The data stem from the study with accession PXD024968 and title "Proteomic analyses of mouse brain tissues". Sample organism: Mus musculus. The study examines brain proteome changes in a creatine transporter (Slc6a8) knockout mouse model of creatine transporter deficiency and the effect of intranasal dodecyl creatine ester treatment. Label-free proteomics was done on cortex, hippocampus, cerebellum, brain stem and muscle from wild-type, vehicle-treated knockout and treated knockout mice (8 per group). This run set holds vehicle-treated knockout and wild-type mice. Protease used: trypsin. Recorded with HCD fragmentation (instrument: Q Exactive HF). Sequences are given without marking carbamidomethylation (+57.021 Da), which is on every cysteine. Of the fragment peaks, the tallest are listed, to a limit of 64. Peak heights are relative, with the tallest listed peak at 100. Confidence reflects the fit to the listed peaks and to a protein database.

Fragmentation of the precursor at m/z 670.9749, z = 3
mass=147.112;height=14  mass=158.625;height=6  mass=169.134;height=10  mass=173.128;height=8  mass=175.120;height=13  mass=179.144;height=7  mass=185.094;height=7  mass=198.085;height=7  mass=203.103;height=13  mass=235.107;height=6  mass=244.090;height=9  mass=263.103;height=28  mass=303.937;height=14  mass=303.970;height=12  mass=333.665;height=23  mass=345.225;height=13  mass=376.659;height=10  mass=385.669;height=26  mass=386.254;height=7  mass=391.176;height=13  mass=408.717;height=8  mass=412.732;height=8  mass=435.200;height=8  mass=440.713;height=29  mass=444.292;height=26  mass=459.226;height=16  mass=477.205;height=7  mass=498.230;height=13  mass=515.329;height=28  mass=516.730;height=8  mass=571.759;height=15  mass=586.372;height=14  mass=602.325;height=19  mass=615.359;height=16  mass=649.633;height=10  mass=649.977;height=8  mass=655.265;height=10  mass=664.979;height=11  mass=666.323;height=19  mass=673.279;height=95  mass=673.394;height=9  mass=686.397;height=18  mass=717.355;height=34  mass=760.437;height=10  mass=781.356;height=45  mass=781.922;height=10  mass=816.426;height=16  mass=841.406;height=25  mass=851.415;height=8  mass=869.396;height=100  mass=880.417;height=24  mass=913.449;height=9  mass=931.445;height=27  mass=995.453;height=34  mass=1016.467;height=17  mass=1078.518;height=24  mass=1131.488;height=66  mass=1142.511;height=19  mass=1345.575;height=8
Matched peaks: {"y1": 147.11, "y5": 666.32, "y5^2": 333.67, "y6": 781.36, "y6^2": 391.18, "y7": 880.42, "y7^2": 440.71, "y8": 995.45, "y8^2": 498.23, "y9": 1142.51, "y9^2": 571.76, "b5": 673.28, "b6^2": 385.67, "b7": 869.40, "b7^2": 435.20, "b8": 1016.47, "b9": 1131.49, "b11": 1345.58, "y3-64": 386.25, "y5-64": 602.33, "y6-64": 717.36, "y8-64": 931.45, "y9-64": 1078.52, "b5-18": 655.27, "b6-18^2": 376.66, "a7": 841.41, "int(FD-28)": 235.11, "int(FD)": 263.10, "int(PVFD)": 459.23}
Ranked matches:
- EREEEPVFDVDSEM(ox)RK: 0.99
PTMs: oxidation on M14 | Elemental formula: C83H131N23O33S | Calculated monoisotopic mass: 2009.9000 Da | Matched intensity: 69% | Cleavages seen: 8 of 15 | Residues the ladder does not order: E1-E5, S12-R15